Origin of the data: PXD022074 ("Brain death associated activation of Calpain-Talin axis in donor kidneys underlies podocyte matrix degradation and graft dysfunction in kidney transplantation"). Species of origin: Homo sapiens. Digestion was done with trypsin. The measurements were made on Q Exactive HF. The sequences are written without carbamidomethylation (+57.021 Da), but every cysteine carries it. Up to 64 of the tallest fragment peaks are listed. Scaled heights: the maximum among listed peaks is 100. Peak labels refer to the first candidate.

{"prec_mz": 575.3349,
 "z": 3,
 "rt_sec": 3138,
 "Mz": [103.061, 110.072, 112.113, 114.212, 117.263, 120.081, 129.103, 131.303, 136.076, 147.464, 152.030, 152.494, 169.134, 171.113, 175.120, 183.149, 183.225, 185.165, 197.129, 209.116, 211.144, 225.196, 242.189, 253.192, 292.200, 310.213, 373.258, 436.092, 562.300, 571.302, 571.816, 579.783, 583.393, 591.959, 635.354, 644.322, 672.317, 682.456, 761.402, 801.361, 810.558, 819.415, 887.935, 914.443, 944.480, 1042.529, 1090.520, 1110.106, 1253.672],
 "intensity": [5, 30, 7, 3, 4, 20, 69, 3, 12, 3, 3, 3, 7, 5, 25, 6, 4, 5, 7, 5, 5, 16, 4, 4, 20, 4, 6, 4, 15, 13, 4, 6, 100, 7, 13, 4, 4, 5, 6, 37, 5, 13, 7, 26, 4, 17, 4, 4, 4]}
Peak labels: 175.120 = y1; 373.258 = y3; 583.393 = y5; 292.200 = y5 2+; 682.456 = y6; 810.558 = y7; 672.317 = b5; 801.361 = b6; 914.443 = b7; 1042.529 = b8; 571.302 = b9 2+; 562.300 = b9-H2O 2+; 644.322 = a5; 169.134 = internal VP-CO; 183.149 = internal PL-CO; 197.129 = internal VP; 211.144 = internal PL; 242.189 = internal LK; 310.213 = internal VPL
Possible sequences:
- [Acetyl]-ACRELELKVPLVVR - medium
Measured neutral mass: 1722.983 Da